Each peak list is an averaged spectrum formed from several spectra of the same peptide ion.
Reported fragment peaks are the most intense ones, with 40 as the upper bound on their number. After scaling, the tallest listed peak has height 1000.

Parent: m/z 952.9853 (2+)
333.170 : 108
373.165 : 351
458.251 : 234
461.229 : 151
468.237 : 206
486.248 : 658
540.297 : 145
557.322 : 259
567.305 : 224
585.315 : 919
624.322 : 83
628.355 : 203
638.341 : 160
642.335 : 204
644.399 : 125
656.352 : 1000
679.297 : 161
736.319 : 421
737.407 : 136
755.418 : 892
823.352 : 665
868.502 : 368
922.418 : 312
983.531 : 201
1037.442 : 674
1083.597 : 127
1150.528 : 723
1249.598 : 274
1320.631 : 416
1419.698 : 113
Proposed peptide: SGLDLVAVLDVSGSMQGEK (99%)
Formula: C80H137N21O30S
Theoretical neutral mass: 1903.9561 Da
Backbone bonds with an ion: 12 of 18
Peak identities: 656.352 (b7); 585.315 (b6); 755.418 (b8); 1150.528 (y11); 1037.442 (y10); 823.352 (y8); 486.248 (b5); 736.319 (y7); 1320.631 (y13); 868.502 (b9); 373.165 (b4); 922.418 (y9); 1249.598 (y12); 557.322 (a6); 458.251 (a5); 567.305 (b6-H2O); 468.237 (b5-H2O); 628.355 (a7); 983.531 (b10); 679.297 (y6); 638.341 (b7-H2O); 461.229 (y4); 737.407 (b8-H2O); 1419.698 (y14); 333.170 (y3)

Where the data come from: Taxonomy: Zea mays. Fragment ions were generated by CID.